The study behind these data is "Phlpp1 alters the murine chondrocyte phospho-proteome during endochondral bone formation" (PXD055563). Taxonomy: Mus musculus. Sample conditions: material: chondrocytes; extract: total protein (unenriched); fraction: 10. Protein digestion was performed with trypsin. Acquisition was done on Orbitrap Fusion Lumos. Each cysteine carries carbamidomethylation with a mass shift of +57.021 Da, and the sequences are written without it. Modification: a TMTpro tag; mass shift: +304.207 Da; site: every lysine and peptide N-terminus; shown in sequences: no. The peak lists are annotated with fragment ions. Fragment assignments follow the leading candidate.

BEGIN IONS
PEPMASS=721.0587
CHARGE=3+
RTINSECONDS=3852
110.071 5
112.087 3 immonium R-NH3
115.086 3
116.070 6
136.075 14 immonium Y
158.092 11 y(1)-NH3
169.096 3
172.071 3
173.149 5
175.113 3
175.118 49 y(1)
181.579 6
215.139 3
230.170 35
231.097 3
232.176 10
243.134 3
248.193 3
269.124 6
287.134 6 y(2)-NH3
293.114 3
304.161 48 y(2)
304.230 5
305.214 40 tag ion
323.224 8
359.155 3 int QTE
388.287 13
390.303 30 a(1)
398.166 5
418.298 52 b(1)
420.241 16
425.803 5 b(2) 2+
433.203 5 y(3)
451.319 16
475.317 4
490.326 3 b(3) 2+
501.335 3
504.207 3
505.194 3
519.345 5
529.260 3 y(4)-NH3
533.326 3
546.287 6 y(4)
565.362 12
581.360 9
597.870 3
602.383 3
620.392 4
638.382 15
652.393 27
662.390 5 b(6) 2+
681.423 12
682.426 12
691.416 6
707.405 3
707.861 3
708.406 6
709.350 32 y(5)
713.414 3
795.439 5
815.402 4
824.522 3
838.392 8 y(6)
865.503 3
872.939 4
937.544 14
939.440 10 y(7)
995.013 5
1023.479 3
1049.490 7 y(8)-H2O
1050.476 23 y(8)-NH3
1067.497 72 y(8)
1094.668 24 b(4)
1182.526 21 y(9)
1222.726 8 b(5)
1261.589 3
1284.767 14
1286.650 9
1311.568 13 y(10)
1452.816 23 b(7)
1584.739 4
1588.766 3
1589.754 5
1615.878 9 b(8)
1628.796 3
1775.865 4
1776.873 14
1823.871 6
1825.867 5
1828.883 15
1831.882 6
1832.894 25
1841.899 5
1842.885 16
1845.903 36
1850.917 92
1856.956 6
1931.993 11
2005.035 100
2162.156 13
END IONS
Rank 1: LKEDQTEYLEER
Confidence in the match: near certain, 99%
PTMs: only the fixed ones
Intensity explained: 42%
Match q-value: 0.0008
Observed mass: 2160.154 Da
Order taken from the database: none